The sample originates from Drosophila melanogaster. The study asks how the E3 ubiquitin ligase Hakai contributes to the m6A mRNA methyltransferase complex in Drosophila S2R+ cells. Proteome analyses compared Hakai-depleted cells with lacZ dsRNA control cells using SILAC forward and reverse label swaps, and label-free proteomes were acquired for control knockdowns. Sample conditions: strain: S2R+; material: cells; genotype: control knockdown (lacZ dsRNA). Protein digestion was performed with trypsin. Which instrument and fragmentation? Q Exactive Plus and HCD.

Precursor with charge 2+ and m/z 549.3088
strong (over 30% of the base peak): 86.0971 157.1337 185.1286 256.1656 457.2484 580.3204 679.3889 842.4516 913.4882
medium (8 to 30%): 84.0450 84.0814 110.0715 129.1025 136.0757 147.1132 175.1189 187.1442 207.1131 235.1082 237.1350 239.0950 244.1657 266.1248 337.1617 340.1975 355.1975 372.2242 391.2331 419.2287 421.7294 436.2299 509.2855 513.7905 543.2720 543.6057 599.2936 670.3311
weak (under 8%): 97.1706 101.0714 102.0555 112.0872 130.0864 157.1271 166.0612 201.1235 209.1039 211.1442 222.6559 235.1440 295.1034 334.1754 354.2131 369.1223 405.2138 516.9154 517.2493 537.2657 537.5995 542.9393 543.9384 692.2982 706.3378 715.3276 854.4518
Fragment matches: imm(Q-NH3) at 84.05, imm(K-NH3) at 84.08, imm(L/I) at 86.10, imm(Q) at 101.07, imm(H) at 110.07, y1-H2O at 129.10, y1-NH3 at 130.09, imm(Y) at 136.08, y1 at 147.11, a2 at 157.13, b2 at 185.13, int(AY-CO) at 207.11, int(AH) at 209.10, int(AY) at 235.11, y2 at 244.17, b3 at 256.17, int(HQ) at 266.12, int(AYV) at 334.18, int(AHQ) at 337.16, y6 2+ at 340.20, y3-H2O at 354.21, y3-NH3 at 355.20, y3 at 372.22, a4 at 391.23, int(AYVA) at 405.21, b4 at 419.23, y7 2+ at 421.73, int(VAHQ) at 436.23, y8 2+ at 457.25, y4 at 509.29, y9 2+ at 513.79, y5 at 580.32, y6 at 679.39, y7 at 842.45, b8 at 854.45, y8 at 913.49
Assignment: ALAYVAHQPK (0.99)
Modified residues: none | Chemical formula: C51H80N14O13 | Precursor error: +0.1 ppm | Intensity explained: 80% | From protein: phosphatidylinositol 3-kinase (Pi3K92E, H1ZY88) | Position in protein: 8-17 | Precursor neutral mass: 1096.603 Da | Residues whose order the peaks leave open: none